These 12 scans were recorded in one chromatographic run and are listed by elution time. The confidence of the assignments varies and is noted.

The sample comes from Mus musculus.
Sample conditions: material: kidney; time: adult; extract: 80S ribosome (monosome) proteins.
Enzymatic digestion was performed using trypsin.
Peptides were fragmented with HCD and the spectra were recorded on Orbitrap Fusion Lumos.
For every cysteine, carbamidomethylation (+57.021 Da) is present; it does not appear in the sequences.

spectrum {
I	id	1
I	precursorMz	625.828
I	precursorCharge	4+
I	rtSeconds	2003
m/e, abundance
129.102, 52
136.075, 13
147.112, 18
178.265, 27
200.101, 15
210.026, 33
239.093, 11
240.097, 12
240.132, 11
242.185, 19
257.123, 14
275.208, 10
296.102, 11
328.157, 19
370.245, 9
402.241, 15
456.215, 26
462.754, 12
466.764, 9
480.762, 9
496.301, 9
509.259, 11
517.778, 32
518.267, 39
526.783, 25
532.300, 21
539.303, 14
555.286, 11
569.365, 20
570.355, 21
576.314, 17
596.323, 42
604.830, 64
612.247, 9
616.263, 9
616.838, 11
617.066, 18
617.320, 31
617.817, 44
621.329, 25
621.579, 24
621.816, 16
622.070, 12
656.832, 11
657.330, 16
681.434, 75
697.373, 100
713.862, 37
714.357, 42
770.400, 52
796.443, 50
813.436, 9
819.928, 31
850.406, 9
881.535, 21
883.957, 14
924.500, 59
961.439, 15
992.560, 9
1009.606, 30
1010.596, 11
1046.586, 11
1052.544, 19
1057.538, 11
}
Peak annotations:
  147.11 y1 +K
  275.21 y2 +K
  532.30 y4 +QE
  656.83 y10^2+
  713.86 y11^2+ +N
  770.40 y12^2+ +I
  819.93 y13^2+ +V
  883.96 y14^2+ +Q
  1057.54 y17^2+ +PSY
  480.76 b8^2+
  129.10 y1-H2O
  555.29 y9-NH3^2+
  240.13 b2-H2O
  621.33 p-NH3^4+
  136.08 Imm-Y
  621.58 p-NH3^4+ iso1
  657.33 y10^2+ iso1
Best candidate: KEKPSYQVINWRPPEDQEKK selected as M+1 (probable)

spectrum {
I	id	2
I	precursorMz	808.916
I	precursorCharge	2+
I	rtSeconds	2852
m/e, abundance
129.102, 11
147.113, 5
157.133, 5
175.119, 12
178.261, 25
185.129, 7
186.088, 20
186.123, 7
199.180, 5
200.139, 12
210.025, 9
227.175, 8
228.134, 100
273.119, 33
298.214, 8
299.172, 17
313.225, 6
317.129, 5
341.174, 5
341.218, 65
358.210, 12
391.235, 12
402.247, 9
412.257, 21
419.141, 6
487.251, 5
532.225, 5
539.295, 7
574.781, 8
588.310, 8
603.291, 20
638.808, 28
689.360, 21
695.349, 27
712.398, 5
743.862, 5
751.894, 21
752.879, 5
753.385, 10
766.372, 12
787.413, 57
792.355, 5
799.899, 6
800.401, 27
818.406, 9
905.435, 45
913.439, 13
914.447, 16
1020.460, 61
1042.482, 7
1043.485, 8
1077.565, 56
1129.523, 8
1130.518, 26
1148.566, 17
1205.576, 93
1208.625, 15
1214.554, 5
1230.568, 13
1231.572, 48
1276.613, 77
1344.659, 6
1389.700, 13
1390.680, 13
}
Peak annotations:
  175.12 y1 +R
  402.25 y3 +NI
  588.31 y5 +GE
  689.36 y6 +T
  818.41 y7 +E
  905.44 y8 +S
  1020.46 y9 +D
  574.78 y10^2+ +K
  1205.58 y11 +G
  603.29 y11^2+
  1276.61 y12 +A
  638.81 y12^2+
  1389.70 y13 +L
  695.35 y13^2+
  751.89 y14^2+ +L
  228.13 b2 +[+43.0058]-AL
  341.22 b3 +L
  412.26 b4 +A
  712.40 b7 +GKD
  200.14 a2
  313.23 a3
  800.40 p-NH3^2+
  157.13 LA-CO internal
  185.13 LA internal
  186.12 GK internal
  199.18 LL-CO internal
  227.18 LL internal
  298.21 LLA internal
Best candidate: [+43.0058]-ALLAGKDSETGENIR (probable)

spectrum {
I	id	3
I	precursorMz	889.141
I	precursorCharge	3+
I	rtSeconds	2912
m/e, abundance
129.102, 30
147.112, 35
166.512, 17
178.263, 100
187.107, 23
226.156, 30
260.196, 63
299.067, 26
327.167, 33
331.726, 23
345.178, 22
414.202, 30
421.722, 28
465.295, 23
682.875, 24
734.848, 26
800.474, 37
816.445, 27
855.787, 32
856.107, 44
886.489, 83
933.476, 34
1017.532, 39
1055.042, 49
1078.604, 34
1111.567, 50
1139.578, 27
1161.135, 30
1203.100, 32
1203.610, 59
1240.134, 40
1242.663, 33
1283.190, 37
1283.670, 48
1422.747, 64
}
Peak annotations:
  147.11 y1 +K
  260.20 y2 +I
  886.49 y8
  1017.53 y9 +M
  1242.66 y11 +PK
  933.48 y17^2+
  1055.04 y19^2+ +SR
  1111.57 y20^2+ +I
  1161.14 y21^2+ +V
  1240.13 y23^2+ +GT
  1283.67 y24^2+ +S
  856.11 y24^3+
  187.11 b2 +VS
  345.18 b4 +GT
  800.47 b8
  1203.61 b23^2+
  129.10 y1-H2O
  1203.10 y22-NH3^2+
  327.17 b4-H2O
  226.16 PK internal
Best candidate: VSGTVISRPPGQEN[+0.9840]PKMPTGEIEIK (favoured); VSGTVISRPPGQ[+0.9840]ENPKMPTGEIEIK (outside chance)

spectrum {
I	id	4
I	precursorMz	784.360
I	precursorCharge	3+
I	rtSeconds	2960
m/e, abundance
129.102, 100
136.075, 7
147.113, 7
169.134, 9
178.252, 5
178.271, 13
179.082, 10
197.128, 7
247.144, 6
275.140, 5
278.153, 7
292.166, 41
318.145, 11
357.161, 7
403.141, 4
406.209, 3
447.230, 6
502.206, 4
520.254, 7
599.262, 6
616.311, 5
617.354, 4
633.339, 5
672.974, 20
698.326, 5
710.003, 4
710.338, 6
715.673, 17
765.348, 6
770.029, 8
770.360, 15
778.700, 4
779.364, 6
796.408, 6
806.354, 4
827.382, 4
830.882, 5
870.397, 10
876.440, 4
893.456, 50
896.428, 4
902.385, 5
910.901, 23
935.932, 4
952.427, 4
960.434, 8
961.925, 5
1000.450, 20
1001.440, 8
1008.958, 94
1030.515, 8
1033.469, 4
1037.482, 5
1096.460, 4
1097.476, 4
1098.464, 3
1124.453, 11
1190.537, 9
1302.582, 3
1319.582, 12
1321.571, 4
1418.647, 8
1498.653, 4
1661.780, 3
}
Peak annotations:
  147.11 y1 +K
  278.15 y2 +M
  406.21 y3 +Q
  520.25 y4 +N
  633.34 y5 +L
  796.41 y6 +Y
  893.46 y7 +P
  447.23 y7^2+
  1030.52 y8 +H
  1190.54 y9 +C
  1319.58 y10 +E
  1418.65 y11 +V
  830.88 y13^2+ +NQ
  910.90 y14^2+ +C
  960.43 y15^2+ +V
  1008.96 y16^2+ +P
  672.97 y16^3+
  715.67 y17^3+ +K
  1321.57 b10
  129.10 y1-H2O
  616.31 y5-NH3
  876.44 y7-NH3
  765.35 y12-NH3^2+
  902.39 y14-NH3^2+
  1000.45 y16-NH3^2+
  318.15 b2-NH3
  179.08 a1
  169.13 PV-CO internal
  197.13 PV internal
  357.16 PVC internal
  403.14 CNQ internal
  502.21 VCNQ internal
  599.26 PVCNQ internal
  698.33 PVCNQV internal
  136.08 Imm-Y
Best candidate: [+43.0058]-YKPVCNQVECHPYLNQMK (favoured); YK[+43.0058]PVCNQVECHPYLNQMK (outside chance)
Same sequence; the site is what is uncertain.

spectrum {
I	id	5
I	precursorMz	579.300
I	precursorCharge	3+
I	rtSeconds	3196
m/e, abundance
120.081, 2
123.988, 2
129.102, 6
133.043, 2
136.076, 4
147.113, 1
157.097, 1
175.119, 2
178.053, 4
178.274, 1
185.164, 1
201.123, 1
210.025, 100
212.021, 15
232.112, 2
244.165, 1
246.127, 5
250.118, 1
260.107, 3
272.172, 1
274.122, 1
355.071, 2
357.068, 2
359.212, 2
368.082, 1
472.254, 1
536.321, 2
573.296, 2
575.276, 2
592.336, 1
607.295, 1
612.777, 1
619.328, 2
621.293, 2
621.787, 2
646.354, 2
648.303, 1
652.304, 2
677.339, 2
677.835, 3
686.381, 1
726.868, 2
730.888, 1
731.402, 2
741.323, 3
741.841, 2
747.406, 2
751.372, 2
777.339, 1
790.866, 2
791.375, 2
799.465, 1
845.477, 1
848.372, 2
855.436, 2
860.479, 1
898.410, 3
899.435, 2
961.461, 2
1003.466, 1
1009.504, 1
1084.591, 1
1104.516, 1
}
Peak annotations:
  147.11 y1 +K
  472.25 y4 +HST
  1084.59 y9
  592.34 y10^2+ +V
  730.89 y12^2+ +NY
  274.12 b2 +CL
  129.10 y1-H2O
  133.04 a1
  246.13 a2
  136.08 Imm-Y
Best candidate: CLNYVLEELKHSTK selected as M+2 (favoured)

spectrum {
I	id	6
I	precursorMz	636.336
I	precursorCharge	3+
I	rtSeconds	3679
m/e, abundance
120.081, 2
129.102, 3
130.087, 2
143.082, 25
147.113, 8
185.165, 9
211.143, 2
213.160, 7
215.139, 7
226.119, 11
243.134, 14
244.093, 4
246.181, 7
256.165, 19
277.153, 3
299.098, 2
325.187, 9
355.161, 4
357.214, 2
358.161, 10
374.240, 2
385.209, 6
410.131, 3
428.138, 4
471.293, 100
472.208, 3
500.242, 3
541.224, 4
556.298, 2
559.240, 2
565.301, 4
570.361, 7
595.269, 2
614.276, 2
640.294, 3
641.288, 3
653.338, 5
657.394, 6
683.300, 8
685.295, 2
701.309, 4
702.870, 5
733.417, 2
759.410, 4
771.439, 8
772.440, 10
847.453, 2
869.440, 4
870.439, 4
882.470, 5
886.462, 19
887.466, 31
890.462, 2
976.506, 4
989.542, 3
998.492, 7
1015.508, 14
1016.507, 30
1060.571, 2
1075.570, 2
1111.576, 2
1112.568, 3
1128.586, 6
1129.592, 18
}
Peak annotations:
  147.11 y1 +K
  882.47 y16^2+
  143.08 b2 +AA
  256.17 b3 +L
  357.21 b4 +T
  772.44 b8
  1129.59 b12
  565.30 b12^2+
  129.10 y1-H2O
  130.09 y1-NH3
  1111.58 b12-H2O
  1112.57 b12-NH3
  556.30 b12-H2O^2+
Best candidate: AALTSARTTANAIYCPPK selected as M+1 (uncertain)

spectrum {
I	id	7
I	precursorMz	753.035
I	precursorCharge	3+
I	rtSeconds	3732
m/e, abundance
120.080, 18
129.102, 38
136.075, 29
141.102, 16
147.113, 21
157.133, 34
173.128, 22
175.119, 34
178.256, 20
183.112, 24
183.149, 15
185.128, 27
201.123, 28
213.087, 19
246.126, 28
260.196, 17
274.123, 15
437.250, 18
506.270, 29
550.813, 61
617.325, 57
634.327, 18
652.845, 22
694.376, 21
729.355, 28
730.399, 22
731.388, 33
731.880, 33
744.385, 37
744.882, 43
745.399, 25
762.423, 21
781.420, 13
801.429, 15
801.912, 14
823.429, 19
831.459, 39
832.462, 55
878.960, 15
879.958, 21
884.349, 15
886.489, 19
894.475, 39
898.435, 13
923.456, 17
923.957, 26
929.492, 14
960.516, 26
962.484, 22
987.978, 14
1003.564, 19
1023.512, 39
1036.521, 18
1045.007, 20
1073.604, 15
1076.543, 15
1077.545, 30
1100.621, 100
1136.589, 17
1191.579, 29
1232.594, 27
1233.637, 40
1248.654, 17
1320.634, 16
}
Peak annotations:
  175.12 y1 +R
  506.27 y4 +PSF
  634.33 y5 +Q
  762.42 y6 +K
  1003.56 y9 +GLA
  1100.62 y10 +P
  550.81 y10^2+
  744.88 y13^2+ +DCL
  801.43 y14^2+ +I
  923.46 y16^2+ +DE
  1045.01 y18^2+ +DQ
  729.36 y19^3+ +P
  884.35 b8
  745.40 y6-NH3
  141.10 a2
  120.08 Imm-F
  923.96 y16^2+ iso1
Best candidate: APDQDEIDCLPGLAKQPSFR (secure)

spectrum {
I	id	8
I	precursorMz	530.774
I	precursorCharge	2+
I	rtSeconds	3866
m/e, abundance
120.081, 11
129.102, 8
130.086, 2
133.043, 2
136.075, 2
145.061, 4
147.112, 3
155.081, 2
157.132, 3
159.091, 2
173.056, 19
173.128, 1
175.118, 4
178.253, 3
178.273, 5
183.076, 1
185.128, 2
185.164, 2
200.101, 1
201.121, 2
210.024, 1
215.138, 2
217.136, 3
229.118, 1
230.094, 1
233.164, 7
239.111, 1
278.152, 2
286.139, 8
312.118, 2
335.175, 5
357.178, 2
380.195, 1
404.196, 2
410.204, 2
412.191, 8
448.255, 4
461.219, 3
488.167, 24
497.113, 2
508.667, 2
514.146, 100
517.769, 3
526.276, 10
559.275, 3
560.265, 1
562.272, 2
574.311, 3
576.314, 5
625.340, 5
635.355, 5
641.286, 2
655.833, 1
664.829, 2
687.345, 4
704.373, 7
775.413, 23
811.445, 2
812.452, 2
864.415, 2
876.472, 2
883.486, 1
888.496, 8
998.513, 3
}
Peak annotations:
  147.11 y1 +K
  278.15 y2 +M
  335.18 y3 +G
  448.26 y4 +L
  576.31 y5 +Q
  704.37 y6 +Q
  775.41 y7 +A
  888.50 y8 +I
  173.06 b1 +[+43.0058]-E
  286.14 b2 +I
  357.18 b3 +A
  129.10 y1-H2O
  130.09 y1-NH3
  687.35 y6-NH3
  145.06 a1
Best candidate: [+43.0058]-EIAQQLGMK (probable)

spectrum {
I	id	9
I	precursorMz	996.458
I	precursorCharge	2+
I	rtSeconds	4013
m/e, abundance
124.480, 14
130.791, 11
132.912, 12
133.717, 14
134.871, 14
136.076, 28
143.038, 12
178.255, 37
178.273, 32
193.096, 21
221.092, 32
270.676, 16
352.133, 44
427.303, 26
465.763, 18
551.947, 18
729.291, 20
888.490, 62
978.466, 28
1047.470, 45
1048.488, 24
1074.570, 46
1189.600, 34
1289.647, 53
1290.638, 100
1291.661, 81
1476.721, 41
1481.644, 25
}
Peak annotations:
  888.49 y8
  1074.57 y9 +W
  1189.60 y10 +D
  1290.64 y11 +T
  1476.72 y12 +W
  221.09 b2 +GY
  352.13 b3 +M
  193.10 a2
  136.08 Imm-Y
Best candidate: GYMYWTDWGTNAKIER selected as M+1 (probable)

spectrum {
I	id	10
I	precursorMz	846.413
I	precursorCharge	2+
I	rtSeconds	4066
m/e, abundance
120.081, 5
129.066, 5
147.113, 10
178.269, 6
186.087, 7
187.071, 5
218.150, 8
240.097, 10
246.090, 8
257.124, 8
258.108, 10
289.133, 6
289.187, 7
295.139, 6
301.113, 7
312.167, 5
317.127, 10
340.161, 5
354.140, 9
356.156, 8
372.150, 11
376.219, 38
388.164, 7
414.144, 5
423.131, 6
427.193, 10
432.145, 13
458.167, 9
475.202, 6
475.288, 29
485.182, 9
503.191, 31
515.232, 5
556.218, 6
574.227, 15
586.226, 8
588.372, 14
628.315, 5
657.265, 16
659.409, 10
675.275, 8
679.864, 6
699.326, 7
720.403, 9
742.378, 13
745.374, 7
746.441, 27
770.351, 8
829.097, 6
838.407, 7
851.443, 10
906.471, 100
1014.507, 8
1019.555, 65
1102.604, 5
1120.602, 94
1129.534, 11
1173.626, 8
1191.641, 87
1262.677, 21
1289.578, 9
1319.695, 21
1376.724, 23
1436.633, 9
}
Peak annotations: no ion series assigned
Best candidate: no reliable match

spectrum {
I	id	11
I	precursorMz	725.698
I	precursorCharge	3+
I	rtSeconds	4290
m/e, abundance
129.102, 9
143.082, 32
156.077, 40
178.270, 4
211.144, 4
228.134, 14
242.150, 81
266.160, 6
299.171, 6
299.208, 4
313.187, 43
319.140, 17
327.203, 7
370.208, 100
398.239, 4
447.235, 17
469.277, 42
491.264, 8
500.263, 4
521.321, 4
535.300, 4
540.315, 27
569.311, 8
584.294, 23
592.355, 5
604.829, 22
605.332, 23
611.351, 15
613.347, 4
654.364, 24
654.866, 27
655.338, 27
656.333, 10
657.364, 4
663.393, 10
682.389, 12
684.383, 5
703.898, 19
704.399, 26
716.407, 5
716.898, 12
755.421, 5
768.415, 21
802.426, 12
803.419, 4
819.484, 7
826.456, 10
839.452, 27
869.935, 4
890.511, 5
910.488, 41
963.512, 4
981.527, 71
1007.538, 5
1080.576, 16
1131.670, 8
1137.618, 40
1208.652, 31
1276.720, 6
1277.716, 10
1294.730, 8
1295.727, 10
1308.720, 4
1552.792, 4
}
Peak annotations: no ion series assigned
Best candidate: no peptide assigned

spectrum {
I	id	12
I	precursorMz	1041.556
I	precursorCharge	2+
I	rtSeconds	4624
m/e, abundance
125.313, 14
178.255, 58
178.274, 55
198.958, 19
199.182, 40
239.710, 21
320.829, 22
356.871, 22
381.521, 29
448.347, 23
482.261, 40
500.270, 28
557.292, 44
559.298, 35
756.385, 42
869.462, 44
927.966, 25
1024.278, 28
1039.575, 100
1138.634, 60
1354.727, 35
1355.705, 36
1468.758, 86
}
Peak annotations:
  756.39 y6
  869.46 y7 +L
  1039.58 y9 +GI
  1138.63 y10 +V
  1354.73 y12 +SE
  1468.76 y13 +N
  927.97 y17^2+
  500.27 b5
  482.26 b5-H2O
  199.18 a2
Best candidate: ILADSINSEVGILCHALQK selected as M+1 (probable)